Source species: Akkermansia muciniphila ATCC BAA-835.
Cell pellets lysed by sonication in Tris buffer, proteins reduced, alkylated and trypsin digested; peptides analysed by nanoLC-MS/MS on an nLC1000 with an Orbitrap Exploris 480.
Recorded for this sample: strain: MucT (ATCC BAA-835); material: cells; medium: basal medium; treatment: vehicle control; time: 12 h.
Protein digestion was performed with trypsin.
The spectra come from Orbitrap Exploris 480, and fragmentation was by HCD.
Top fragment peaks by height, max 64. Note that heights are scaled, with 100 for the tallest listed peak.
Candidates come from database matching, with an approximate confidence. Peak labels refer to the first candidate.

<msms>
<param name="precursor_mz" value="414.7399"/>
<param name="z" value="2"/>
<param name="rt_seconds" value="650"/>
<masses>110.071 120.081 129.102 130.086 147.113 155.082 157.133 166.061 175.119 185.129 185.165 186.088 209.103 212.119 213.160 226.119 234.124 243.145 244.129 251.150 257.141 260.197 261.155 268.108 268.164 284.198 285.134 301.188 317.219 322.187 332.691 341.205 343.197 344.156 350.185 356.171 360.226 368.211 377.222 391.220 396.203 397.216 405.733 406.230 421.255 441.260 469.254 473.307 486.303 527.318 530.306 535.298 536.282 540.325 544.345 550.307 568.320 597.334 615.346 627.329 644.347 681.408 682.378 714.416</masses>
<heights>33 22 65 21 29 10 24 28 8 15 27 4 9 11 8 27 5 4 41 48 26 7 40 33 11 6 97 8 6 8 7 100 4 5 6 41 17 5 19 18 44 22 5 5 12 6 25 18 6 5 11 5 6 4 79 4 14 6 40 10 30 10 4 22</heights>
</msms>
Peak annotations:
* 110.071 = immonium H
* 120.081 = immonium F
* 129.102 = y1-H2O
* 130.086 = y1-NH3
* 147.113 = y1
* 157.133 = int. AL-CO
* 185.129 = int. AL
* 185.165 = int. LV-CO
* 209.103 = int. HA
* 213.160 = int. LV
* 243.145 = y2-H2O
* 244.129 = y2-NH3
* 257.141 = a2
* 261.155 = y2
* 284.198 = int. ALV
* 285.134 = b2
* 322.187 = int. HAL
* 332.691 = y6-NH3 2+
* 341.205 = y6 2+
* 343.197 = y3-NH3
* 356.171 = b3
* 360.226 = y3
* 405.733 = prec-H2O 2+
* 406.230 = prec-NH3 2+
* 421.255 = int. HALV
* 441.260 = a4
* 469.254 = b4
* 473.307 = y4
* 527.318 = y5-NH3
* 540.325 = a5
* 544.345 = y5
* 550.307 = b5-H2O
* 568.320 = b5
* 681.408 = y6
ID: FHALVNK - 99%
Formula: C39H61N11O9; Theoretical neutral mass: 827.4654 Da; Bonds covered: 6 of 6; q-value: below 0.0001; Protein: Tetratricopeptide repeat protein (Amuc_0543, B2UP11); Protein positions: 99-105; Organism: Akkermansia muciniphila; Residues whose order the peaks leave open: none